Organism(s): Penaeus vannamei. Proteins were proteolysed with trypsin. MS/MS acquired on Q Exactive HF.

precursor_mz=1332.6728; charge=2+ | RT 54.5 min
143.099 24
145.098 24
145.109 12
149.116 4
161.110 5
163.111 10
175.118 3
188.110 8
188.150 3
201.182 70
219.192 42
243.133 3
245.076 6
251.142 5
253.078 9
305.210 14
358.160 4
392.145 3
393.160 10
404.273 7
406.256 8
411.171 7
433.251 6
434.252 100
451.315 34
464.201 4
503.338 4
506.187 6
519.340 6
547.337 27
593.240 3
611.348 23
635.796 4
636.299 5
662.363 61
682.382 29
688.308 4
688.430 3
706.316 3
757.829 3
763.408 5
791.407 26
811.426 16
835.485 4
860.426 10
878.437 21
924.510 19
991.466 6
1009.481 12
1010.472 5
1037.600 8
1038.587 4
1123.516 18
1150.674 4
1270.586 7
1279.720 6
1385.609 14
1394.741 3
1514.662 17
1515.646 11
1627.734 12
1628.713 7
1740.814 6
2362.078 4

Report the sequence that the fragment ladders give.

The 2+ precursor at m/z 1332.6728 corresponds to a neutral mass of 2663.331 Da.

y series | from C-terminus | start H2O + H+ (19.018):
y1 451.315: +432.297 = K(+304.21)
y2 611.348: +160.033 = C(+57.02)
y3 682.382: +71.034 = A
y4 811.426: +129.044 = E
y5 924.510: +113.084 = L/I
y6 1037.600: +113.090 = L/I
y7 1150.674: +113.074 = L/I
y8 1279.720: +129.046 = E
y9 1394.741: +115.021 = D
Going from the last y ion to the whole peptide (MH+): 1269.60 = a stretch that the mass alone does not identify

Reading the b ions from the N-terminus, with a proton (1.007) as the start:
b1 434.252: +433.245 = E with the terminal +304.21
b2 547.337: +113.085 = L/I
b3 662.363: +115.026 = D
b4 791.407: +129.044 = E
b5 878.437: +87.030 = S
b6 1009.481: +131.044 = M
b7 1123.516: +114.035 = N
b8 1270.586: +147.070 = F
b9 1385.609: +115.023 = D
b10 1514.662: +129.053 = E
b11 1627.734: +113.072 = L/I
b12 1740.814: +113.080 = L/I

Peptide: (itraq8)-EIDESMNFDEIILEAC(cam)K(itraq8) | calculated mass: 2663.328 Da. The steps do not tell L from I, so the letters chosen there are not shown by the ladders.

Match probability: 99%
Peak identities:
mz,ion
451.315,y1
611.348,y2
682.382,y3
811.426,y4
924.510,y5
1037.600,y6
1150.674,y7
1279.720,y8
1394.741,y9
434.252,b1
547.337,b2
662.363,b3
791.407,b4
878.437,b5
1009.481,b6
1123.516,b7
1270.586,b8
1385.609,b9
1514.662,b10
1627.734,b11
1740.814,b12
860.426,b5-H2O
991.466,b6-H2O
406.256,a1
519.340,a2
763.408,a4
243.133,internal EI
245.076,internal DE
358.160,internal IDE
392.145,internal FDE
393.160,internal MNF
506.187,internal NFDE
305.210,intact tag